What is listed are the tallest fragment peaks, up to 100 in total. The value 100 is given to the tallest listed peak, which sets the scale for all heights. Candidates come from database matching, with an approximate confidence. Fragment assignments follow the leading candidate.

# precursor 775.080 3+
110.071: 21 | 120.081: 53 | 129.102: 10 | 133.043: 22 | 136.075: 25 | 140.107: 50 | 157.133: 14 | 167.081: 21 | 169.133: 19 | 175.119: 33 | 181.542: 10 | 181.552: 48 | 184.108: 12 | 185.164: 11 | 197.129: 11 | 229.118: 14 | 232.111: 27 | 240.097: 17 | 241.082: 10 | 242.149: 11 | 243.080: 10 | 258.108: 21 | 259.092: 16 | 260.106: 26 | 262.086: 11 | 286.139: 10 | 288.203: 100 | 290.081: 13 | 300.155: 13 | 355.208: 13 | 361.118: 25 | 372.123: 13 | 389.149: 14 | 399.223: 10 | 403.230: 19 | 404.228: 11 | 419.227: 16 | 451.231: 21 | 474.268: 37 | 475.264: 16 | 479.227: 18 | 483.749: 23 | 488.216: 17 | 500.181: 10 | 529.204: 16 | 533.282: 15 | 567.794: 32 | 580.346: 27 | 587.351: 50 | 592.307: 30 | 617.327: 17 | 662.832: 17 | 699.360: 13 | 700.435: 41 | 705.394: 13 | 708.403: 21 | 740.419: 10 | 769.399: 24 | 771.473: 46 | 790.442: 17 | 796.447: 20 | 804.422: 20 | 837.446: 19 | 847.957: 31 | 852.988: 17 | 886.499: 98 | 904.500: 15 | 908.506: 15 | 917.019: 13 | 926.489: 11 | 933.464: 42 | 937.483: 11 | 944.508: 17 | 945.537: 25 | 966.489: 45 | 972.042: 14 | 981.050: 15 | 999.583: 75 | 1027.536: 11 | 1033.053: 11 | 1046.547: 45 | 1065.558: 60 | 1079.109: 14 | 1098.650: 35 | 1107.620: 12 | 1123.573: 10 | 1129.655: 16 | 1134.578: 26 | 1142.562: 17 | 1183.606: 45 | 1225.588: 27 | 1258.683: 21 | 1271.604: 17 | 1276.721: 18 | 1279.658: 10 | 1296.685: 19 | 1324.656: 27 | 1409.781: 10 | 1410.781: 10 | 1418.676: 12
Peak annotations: 175.119 = y1 +R | 288.203 = y2 +I | 403.230 = y3 +D | 474.268 = y4 +A | 587.351 = y5 +L | 700.435 = y6 +L | 771.473 = y7 +A | 886.499 = y8 +D | 999.583 = y9 +I | 1098.650 = y10 +V | 1258.683 = y11 +C[+57.0215] | 242.149 = b2 +[+56.0262]-KG | 580.346 = b5 +PGK[+56.0262] | 708.403 = b6 +Q | 837.446 = b7 +E | 419.227 = b7^2+ | 966.489 = b8 +E | 483.749 = b8^2+ | 1065.558 = b9 +V | 533.282 = b9^2+ | 1225.588 = b10 +C[+57.0215] | 1324.656 = b11 +V | 662.832 = b11^2+ | 157.133 = a1 | 769.399 = precursor-NH3^3+ | 300.155 = IDA internal | 389.149 = EVC[+57.0215] internal | 399.223 = VIDA internal | 488.216 = EVC[+57.0215]V internal | 133.043 = imm C(cam)
Top candidate: [+56.0262]-KGPGK[+56.0262]QEEVC[+57.0215]VIDALLADIR
Est. probability: 25%
Not ruled out: anything else, probability 75%

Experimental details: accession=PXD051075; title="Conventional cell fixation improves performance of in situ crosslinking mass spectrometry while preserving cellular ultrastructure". Organisms in this study: Escherichia coli and Homo sapiens. Sample details: strain: A549; material: cells; treatment: 4% formaldehyde fixation; dose: 1 mM labeling reagent; time: 30 min labeling; medium: Ham's F-12K with 10% FBS. The digest was prepared with trypsin. Setup: Orbitrap Eclipse, HCD.